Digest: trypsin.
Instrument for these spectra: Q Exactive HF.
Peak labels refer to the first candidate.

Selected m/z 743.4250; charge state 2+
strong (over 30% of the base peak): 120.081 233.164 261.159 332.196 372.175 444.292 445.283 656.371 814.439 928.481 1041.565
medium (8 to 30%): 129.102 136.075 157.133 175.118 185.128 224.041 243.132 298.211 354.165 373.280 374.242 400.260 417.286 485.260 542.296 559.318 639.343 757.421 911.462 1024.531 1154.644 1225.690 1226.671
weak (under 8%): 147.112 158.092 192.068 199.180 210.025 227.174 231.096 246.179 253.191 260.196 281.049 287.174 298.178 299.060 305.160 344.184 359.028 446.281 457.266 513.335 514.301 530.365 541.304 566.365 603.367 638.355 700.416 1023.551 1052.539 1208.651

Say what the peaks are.
120.081 F immonium, 157.133 internal-LA-CO, 158.092 y1-NH3, 175.118 y1, 185.128 internal-LA, 199.180 internal-LL-CO, 227.174 internal-LL, 233.164 a2, 261.159 b2, 298.211 internal-LAL, 332.196 b3, 417.286 a4, 444.292 y4, 445.283 b4, 542.296 y5-NH3, 559.318 y5, 639.343 y6-NH3, 656.371 y6, 757.421 y7, 814.439 y8, 911.462 y9-NH3, 928.481 y9, 1023.551 y10-H2O, 1041.565 y10, 1154.644 y11, 1208.651 y12-NH3, 1225.690 y12

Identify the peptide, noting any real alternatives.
{"FLALLNGTPN[+0.9840]GVIR": "firm"}

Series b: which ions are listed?
b2, b3 and b4.